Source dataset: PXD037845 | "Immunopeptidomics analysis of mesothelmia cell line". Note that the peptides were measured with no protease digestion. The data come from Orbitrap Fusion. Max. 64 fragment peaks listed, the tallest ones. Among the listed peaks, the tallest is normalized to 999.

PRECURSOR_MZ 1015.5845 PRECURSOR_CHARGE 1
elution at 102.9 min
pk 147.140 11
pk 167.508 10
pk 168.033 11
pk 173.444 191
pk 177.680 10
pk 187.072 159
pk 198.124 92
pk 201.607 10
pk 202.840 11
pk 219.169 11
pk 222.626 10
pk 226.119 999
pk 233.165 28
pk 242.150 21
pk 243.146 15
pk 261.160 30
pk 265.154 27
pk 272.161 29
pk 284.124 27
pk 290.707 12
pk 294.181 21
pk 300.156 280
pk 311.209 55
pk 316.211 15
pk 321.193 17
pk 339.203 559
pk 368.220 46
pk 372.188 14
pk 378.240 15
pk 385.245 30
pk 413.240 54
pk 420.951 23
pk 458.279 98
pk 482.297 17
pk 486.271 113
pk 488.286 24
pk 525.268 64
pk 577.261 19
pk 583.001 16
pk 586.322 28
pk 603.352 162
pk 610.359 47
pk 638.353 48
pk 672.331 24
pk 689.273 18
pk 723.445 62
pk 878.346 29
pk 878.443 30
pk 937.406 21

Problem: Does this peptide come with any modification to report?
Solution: No, none to report.

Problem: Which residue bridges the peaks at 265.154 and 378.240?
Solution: It works out to 113.086, which fits leucine or isoleucine (L/I) (residue mass 113.084).

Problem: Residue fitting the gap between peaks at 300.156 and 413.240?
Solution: Between the peaks lies a gap of 113.084, matching leucine or isoleucine (L/I), for which the residue mass is 113.084.

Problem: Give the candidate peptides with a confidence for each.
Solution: GELLPQIFV
ID confidence: confident

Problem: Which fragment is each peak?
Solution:
339.203 internal LPQ
300.156 b3
603.352 y5
187.072 b2
486.271 internal PQIF
413.240 b4
638.353 b6
610.359 a6
385.245 a4
272.161 a3
586.322 y5-NH3
265.154 y2
488.286 y4-H2O
378.240 y3